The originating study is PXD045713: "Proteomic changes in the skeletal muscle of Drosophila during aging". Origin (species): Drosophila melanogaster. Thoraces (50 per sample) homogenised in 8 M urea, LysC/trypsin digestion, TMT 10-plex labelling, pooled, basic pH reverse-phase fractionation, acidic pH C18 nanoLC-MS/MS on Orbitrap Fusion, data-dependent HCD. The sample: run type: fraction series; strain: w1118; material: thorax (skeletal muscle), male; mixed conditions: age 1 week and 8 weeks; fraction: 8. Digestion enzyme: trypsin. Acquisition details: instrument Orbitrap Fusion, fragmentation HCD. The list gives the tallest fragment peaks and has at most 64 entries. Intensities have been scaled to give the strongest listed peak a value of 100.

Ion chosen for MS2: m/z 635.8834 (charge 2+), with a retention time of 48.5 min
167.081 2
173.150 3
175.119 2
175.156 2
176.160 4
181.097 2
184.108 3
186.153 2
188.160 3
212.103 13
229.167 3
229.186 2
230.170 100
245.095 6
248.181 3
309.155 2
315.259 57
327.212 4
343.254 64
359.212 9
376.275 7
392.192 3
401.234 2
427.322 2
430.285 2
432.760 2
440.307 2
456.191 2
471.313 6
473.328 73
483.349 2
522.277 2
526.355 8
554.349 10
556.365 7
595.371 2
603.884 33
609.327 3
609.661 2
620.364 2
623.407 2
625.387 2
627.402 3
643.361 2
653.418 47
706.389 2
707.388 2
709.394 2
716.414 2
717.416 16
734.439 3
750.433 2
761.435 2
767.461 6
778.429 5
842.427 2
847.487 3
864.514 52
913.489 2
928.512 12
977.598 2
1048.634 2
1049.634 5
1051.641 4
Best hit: (tmt)-IPNPM(ox)PK(tmt) [confident, 99%]
PTMs: a TMT 6/10/11-plex tag on the N-terminus, oxidation on M5 and a TMT 6/10/11-plex tag on K7
Molecular formula: C52[13C]8H101N11[15N]2O14S
Theoretical neutral mass: 1269.7521 Da
Precursor neutral mass: 1269.752 Da
Residues whose order the peaks leave open: none
Fragment matches:
* 230.170 = intact tag
* 473.328 = y2
* 343.254 = b1
* 315.259 = a1
* 864.514 = y6-CH4SO
* 653.418 = y4-CH4SO
* 603.884 = precursor-CH4SO²⁺
* 717.416 = y4
* 212.103 = int(PN)
* 928.512 = y6
* 554.349 = b3
* 359.212 = y4²⁺
* 526.355 = a3
* 376.275 = y1
* 556.365 = y3-CH4SO
* 245.095 = int(PM(ox))
* 767.461 = y5-CH4SO
* 327.212 = y4-CH4SO²⁺
* 184.108 = int(PN-CO)
* 734.439 = b5-CH4SO
* 620.364 = y3
* 309.155 = int(PNP)
* 440.307 = b2
* 456.191 = int(PNPM(ox))